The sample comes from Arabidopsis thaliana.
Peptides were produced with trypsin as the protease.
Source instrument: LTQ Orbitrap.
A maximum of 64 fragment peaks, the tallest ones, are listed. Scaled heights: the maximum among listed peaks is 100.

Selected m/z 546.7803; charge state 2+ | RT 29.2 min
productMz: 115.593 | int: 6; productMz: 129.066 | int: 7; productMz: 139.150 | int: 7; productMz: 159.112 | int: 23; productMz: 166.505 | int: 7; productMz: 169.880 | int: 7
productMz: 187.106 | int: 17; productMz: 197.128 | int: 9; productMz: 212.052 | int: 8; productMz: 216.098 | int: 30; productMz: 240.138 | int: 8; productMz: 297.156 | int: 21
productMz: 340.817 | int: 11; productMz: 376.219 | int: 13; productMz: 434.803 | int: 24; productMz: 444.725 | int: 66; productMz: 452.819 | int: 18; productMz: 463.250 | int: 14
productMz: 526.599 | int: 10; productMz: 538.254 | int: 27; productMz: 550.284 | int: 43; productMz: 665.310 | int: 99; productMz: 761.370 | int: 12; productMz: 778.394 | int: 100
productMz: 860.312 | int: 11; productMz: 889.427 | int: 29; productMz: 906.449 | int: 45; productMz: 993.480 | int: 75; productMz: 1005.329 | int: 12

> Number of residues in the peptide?
The peptide has 10 residues.

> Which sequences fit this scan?
1) VSQLDSSTQK, 99%

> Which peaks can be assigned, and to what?
| m/z | ion |
|---|---|
| 159.112 | a2+ |
| 187.106 | b2+ |
| 216.098 | int. SQ |
| 297.156 | b3-H2O+ |
| 376.219 | y3+ |
| 444.725 | y8-H2O++ |
| 463.250 | y4+ |
| 550.284 | y5+ |
| 665.310 | y6+ |
| 761.370 | y7-NH3+ |
| 778.394 | y7+ |
| 889.427 | y8-NH3+ |
| 906.449 | y8+ |
| 993.480 | y9+ |

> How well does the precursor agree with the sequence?
The mass error is +0.2 ppm, as the calculated m/z is 546.7802.

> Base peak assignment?
The peak at m/z 778.394 is the ion y7+, which here means the last 7 residues (LDSSTQK), charge 1+.

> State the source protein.
Putative cell division related protein; 50012-47994 (F24K9.12, Q9CAY2), residues 469 to 478; number of other genes with the same peptide: 3.